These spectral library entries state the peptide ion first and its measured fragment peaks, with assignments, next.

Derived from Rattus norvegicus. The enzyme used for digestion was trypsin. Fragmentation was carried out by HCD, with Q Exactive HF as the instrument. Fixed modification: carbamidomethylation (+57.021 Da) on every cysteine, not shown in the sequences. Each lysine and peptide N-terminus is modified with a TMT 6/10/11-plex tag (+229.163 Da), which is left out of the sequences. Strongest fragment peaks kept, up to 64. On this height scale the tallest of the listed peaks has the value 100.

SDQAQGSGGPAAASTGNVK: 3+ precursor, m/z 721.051
{141.102, 2%} {169.097, 3%} {226.119, 3%}(internal-GPA)
{230.171, 8%}(tag ion) {240.135, 4%}(internal-PAA) {248.181, 6%}
{287.191, 2%} {376.276, 21%}(y1) {380.196, 2%}
{408.706, 2%} {427.194, 3%} {432.232, 2%}(b2)
{471.727, 2%} {475.347, 5%}(y2) {500.236, 2%}
{509.242, 6%} {544.814, 8%} {548.768, 2%}
{557.770, 6%} {560.290, 3%}(b3) {584.284, 3%}
{589.388, 5%}(y3) {593.288, 5%} {620.304, 2%}
{628.807, 2%} {631.324, 6%}(b4) {646.411, 16%}(y4)
{663.063, 2%} {664.073, 3%} {687.906, 11%}
{688.407, 100%} {689.898, 3%} {693.352, 2%}
{699.362, 3%} {711.397, 2%} {711.889, 2%}
{712.372, 2%} {712.895, 4%} {747.459, 9%}(y5)
{759.384, 12%}(b5) {764.423, 4%} {798.471, 3%}
{816.400, 4%}(b6) {817.444, 2%} {834.491, 15%}(y6)
{879.450, 2%} {885.426, 2%}(b7-H2O) {887.501, 2%}
{903.440, 4%}(b7) {905.527, 11%}(y7) {960.458, 5%}(b8)
{976.572, 3%}(y8) {1000.486, 2%} {1002.508, 2%}
{1017.482, 19%}(b9) {1073.526, 4%} {1185.575, 3%}(b11)
{1218.692, 2%} {1256.593, 2%} {1282.661, 2%}
{1283.689, 2%} {1284.674, 2%} {1285.658, 2%}
{1327.644, 2%}(b13)
Confidence: firm

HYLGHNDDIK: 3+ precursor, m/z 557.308
{104.053, 20%} {110.072, 24%}(immonium H) {113.071, 20%}
{147.059, 7%} {175.120, 6%} {203.122, 6%}
{204.080, 4%} {216.876, 9%} {216.910, 5%}
{216.934, 7%} {216.954, 5%} {230.171, 29%}(tag ion)
{232.076, 12%} {248.147, 5%} {248.180, 5%}
{276.659, 43%} {288.136, 4%} {312.196, 53%}
{325.692, 6%} {326.193, 86%} {367.229, 23%}(b1)
{368.201, 7%} {376.276, 59%}(y1) {377.716, 10%}
{391.713, 42%} {405.235, 10%} {427.251, 9%}
{441.251, 6%} {469.758, 25%} {487.310, 6%}
{489.360, 10%}(y2) {495.288, 7%} {504.336, 23%}
{525.318, 24%} {530.292, 9%}(b2) {533.765, 4%}(b7(2+))
{544.332, 8%} {551.302, 5%}(precursor-H2O(3+)) {551.634, 7%}(precursor-NH3(3+))
{552.309, 26%} {552.838, 9%} {561.357, 100%}
{604.392, 8%}(y3) {623.384, 10%} {643.382, 7%}(b3)
{651.379, 54%} {689.748, 6%} {690.081, 11%}
{691.076, 4%} {700.404, 13%}(b4) {701.396, 5%}(y4-H2O)
{719.416, 6%}(y4) {735.404, 20%} {754.420, 4%}
{757.388, 5%} {775.396, 4%} {782.421, 40%}
{792.425, 66%} {833.459, 9%}(y5) {881.485, 10%}
{891.493, 15%} {938.512, 18%} {956.497, 4%}
{1022.522, 5%}
Confidence: firm

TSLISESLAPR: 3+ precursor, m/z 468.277
{101.072, 23%} {102.056, 15%}(immonium E) {110.072, 58%}
{120.082, 38%} {175.119, 49%}(y1) {183.113, 25%}
{197.127, 12%} {217.410, 11%} {217.442, 22%}
{217.477, 53%} {217.509, 12%} {230.171, 31%}(tag ion)
{235.110, 17%} {248.183, 12%} {255.146, 12%}(y2-NH3)
{272.171, 20%}(y2) {304.284, 17%} {304.316, 11%}
{312.180, 39%} {331.222, 12%}(b1) {343.213, 19%}(y3)
{346.185, 11%} {349.244, 10%} {358.309, 9%}
{359.213, 50%} {376.277, 100%} {377.236, 23%}
{379.461, 10%} {418.253, 17%}(b2) {433.302, 11%}
{441.219, 16%} {444.303, 15%} {472.295, 46%}
{489.364, 50%} {503.337, 13%}(a3) {531.335, 74%}(b3)
{543.326, 27%}(y5) {554.308, 36%} {559.333, 16%}
{576.767, 18%} {586.340, 85%} {644.420, 27%}(b4)
{673.371, 12%} {674.356, 30%} {691.378, 26%}
{694.199, 11%} {701.434, 14%} {759.397, 30%}(y7)
{779.392, 11%} {802.419, 24%} {1331.343, 12%}
Confidence: firm

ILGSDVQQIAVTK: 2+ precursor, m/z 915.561
{101.664, 33%} {101.720, 35%} {101.727, 11%}
{101.776, 20%} {101.782, 11%} {136.076, 18%}
{175.119, 46%} {175.156, 8%} {217.118, 12%}
{230.171, 88%}(tag ion) {271.176, 10%} {287.192, 7%}
{303.224, 13%} {315.260, 18%}(a1) {331.218, 38%}
{343.255, 45%}(b1) {376.276, 33%}(y1) {418.250, 40%}
{434.240, 9%} {456.340, 28%}(b2) {477.324, 40%}(y2)
{503.341, 17%} {508.285, 9%} {513.367, 8%}(b3)
{531.335, 55%} {576.393, 20%}(y3) {590.375, 10%}
{599.339, 8%} {600.366, 10%} {618.367, 100%}
{647.431, 35%}(y4) {715.420, 40%}(b5) {760.517, 14%}(y5)
{814.480, 22%}(b6) {883.004, 13%} {888.581, 12%}(y6)
{892.993, 21%} {893.979, 18%} {900.003, 10%}
{900.502, 12%} {906.002, 34%} {906.506, 44%}
{907.029, 37%} {942.552, 14%}(b7) {1015.562, 14%}
{1016.617, 16%}(y7) {1070.609, 19%}(b8) {1114.619, 14%}
{1115.687, 20%}(y8) {1183.689, 19%}(b9) {1211.644, 70%}
{1254.725, 13%}(b10) {1298.677, 35%} {1353.793, 12%}(b11)
{1374.779, 16%}(y11) {1411.755, 11%} {1487.859, 17%}(y12)
{1498.790, 22%} {1599.845, 10%} {1600.874, 12%}
{1654.882, 8%} {1670.885, 9%} {1671.892, 33%}
{1672.903, 42%}
Confidence: firm

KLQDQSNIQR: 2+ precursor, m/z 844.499
{107.968, 7%} {138.056, 6%} {155.127, 4%}
{156.124, 4%} {157.133, 5%} {175.119, 40%}(y1)
{204.087, 4%} {230.170, 25%}(tag ion) {286.152, 5%}(y2-NH3)
{303.179, 7%}(y2) {304.309, 6%} {345.200, 6%}
{416.263, 4%}(y3) {472.302, 5%} {559.434, 4%}(a1)
{587.431, 20%}(b1) {636.872, 8%}(b7(2+)) {693.018, 5%}
{693.414, 6%}(b8(2+)) {700.511, 6%}(b2) {728.368, 5%}(y6-NH3)
{735.679, 14%} {736.014, 35%} {736.344, 100%}
{736.490, 5%} {736.673, 37%} {737.008, 13%}
{745.396, 69%}(y6) {757.437, 12%}(b9(2+)) {765.943, 7%}
{766.445, 8%} {790.033, 10%} {790.361, 42%}
{790.697, 15%} {814.493, 9%} {815.482, 5%}
{823.497, 4%} {823.987, 6%} {827.477, 4%}
{828.589, 6%} {835.495, 13%}(precursor-H2O(2+)) {835.987, 60%}(precursor-NH3(2+))
{860.432, 4%}(y7) {931.913, 5%} {943.598, 60%}(b4)
{988.480, 8%}(y8) {989.446, 4%} {1016.940, 4%}
{1024.448, 5%} {1024.962, 7%} {1025.446, 12%}
{1101.557, 14%}(y9) {1102.574, 8%} {1103.015, 5%}
{1103.518, 13%} {1104.010, 31%} {1187.524, 3%}
{1272.746, 4%}(b7) {1458.860, 5%} {1459.875, 5%}
{1513.868, 11%}(b9) {1529.885, 10%} {1530.868, 28%}
{1531.866, 30%}
Confidence: firm